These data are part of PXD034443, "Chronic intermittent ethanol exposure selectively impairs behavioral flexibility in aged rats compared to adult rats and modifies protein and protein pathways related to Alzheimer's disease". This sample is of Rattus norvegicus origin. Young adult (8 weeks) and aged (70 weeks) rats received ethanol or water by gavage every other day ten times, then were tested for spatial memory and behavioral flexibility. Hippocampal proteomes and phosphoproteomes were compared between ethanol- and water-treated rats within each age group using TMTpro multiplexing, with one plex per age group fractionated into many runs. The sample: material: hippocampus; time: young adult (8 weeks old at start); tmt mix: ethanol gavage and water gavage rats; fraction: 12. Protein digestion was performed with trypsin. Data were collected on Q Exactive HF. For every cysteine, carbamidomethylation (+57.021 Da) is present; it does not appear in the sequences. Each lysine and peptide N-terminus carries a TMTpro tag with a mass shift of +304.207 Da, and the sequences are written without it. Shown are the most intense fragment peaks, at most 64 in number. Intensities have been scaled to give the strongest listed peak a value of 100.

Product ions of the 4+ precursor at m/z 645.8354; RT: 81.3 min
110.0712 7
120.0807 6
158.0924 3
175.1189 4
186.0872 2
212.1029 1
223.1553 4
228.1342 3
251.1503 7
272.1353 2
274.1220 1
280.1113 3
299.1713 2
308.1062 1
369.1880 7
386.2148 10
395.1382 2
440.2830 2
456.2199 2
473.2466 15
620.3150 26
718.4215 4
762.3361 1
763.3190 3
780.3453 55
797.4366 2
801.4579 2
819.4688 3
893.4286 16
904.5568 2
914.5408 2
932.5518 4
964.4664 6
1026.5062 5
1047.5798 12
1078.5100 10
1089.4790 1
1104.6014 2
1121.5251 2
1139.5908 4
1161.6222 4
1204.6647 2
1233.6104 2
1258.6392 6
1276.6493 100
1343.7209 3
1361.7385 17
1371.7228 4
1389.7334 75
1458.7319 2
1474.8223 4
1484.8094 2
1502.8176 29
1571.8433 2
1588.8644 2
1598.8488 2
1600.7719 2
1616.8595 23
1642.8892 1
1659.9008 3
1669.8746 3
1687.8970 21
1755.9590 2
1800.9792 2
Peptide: HLYTLDGGDIINALCFSPNR [99%]
Modifications: only the fixed ones
Elemental formula: C108[13C]7H179N29[15N]2O34S
Calculated mass: 2579.3127 Da
Precursor mass error: -0.1 ppm
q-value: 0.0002
Order taken from the database: H1-Y3, P18-N19
Fragment assignments: imm. H at 110.0712, imm. F at 120.0807, y1-NH3 at 158.0924, y1 at 175.1189, internal NA at 186.0872, internal PN at 212.1029, internal IN at 228.1342, y2-NH3 at 272.1353, internal LC at 274.1220, internal CF-CO at 280.1113, internal INA at 299.1713, internal CF at 308.1062, y3-NH3 at 369.1880, y3 at 386.2148, internal CFS at 395.1382, y4-NH3 at 456.2199, y4 at 473.2466, y5 at 620.3150, b3 at 718.4215, y6-H2O at 762.3361, y6-NH3 at 763.3190, y6 at 780.3453, b4-H2O at 801.4579, b4 at 819.4688, y7 at 893.4286, a5 at 904.5568, b5-H2O at 914.5408, b5 at 932.5518, y8 at 964.4664, b6 at 1047.5798, y9 at 1078.5100, b7 at 1104.6014, b8 at 1161.6222, b9-H2O at 1258.6392, b9 at 1276.6493, a10 at 1361.7385, b10-H2O at 1371.7228, b10 at 1389.7334, a11 at 1474.8223, b11-H2O at 1484.8094, b11 at 1502.8176, a12 at 1588.8644, b12-H2O at 1598.8488, b12 at 1616.8595, a13 at 1659.9008, b13-H2O at 1669.8746, b13 at 1687.8970, b14 at 1800.9792